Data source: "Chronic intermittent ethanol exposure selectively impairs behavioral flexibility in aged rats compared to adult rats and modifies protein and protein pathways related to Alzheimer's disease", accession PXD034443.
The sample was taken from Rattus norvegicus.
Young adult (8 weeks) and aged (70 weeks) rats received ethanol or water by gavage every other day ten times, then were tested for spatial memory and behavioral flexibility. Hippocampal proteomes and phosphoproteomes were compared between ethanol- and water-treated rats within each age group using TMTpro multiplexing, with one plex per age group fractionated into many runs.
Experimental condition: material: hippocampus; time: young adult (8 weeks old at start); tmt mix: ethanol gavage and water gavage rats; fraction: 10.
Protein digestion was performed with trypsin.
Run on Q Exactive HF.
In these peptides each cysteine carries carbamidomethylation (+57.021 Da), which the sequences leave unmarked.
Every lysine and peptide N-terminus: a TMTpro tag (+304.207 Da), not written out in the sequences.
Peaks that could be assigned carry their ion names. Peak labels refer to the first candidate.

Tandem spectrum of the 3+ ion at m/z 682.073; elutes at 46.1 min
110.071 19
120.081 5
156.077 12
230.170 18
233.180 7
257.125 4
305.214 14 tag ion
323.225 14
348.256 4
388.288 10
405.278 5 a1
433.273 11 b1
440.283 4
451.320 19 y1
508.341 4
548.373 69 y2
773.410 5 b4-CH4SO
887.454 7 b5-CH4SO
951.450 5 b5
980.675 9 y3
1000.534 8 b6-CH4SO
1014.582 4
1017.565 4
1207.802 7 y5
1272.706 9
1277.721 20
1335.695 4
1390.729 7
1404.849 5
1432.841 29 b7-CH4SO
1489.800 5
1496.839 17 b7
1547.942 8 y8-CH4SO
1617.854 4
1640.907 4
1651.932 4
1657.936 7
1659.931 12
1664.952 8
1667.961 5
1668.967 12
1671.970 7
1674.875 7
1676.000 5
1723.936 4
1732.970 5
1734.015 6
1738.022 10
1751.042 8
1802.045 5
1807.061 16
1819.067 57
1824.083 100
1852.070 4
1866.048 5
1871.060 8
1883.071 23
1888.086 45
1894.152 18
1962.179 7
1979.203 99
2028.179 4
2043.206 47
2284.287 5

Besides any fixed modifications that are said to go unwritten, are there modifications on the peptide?
Yes, it carries oxidation on M2.

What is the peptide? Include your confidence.
#1 QM(ox)QENLKPK (confidence 0.99)

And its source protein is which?
Protein-tyrosine kinase 2-beta (Ptk2b, P70600), residues 217 to 225.

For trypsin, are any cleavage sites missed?
Zero.

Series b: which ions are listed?
b1, b5 and b7.